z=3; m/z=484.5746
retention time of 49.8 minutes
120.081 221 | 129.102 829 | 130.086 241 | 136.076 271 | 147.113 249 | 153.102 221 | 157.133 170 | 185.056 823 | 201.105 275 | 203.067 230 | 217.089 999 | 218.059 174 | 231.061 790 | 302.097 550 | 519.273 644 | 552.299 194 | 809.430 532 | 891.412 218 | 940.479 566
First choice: DDALPMKEEYIK
Estimated confidence: 99%
Calculated monoisotopic mass: 1450.7014 Da | Precursor error: +0.4 ppm | Explained intensity: 62% | Cleavages seen: 7 of 11 | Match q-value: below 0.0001 | Source protein: Aminotransferase (SMU_24, Q8DWM1) | Measured neutral mass: 1450.702 Da | Order not fixed by the main ion series: K7-E8, E9-I11
What each peak is: y1-H2O at 129.102, b2 at 231.061, y8^2+ at 519.273, y7 at 940.479, b3 at 302.097, y6 at 809.430, immonium Y at 136.076, y1 at 147.113, y1-NH3 at 130.086, a2 at 203.067, y4 at 552.299

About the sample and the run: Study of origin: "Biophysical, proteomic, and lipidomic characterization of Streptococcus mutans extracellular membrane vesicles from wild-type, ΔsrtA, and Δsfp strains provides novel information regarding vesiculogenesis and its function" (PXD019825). Organism of origin: Streptococcus mutans serotype C. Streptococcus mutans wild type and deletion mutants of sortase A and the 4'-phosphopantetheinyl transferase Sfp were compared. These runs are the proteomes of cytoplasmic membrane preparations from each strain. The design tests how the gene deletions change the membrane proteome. The sample: material: cytoplasmic membrane; medium: Terleckyj defined medium; genotype: sfp deletion. Protease used: trypsin. MS used: Q Exactive HF.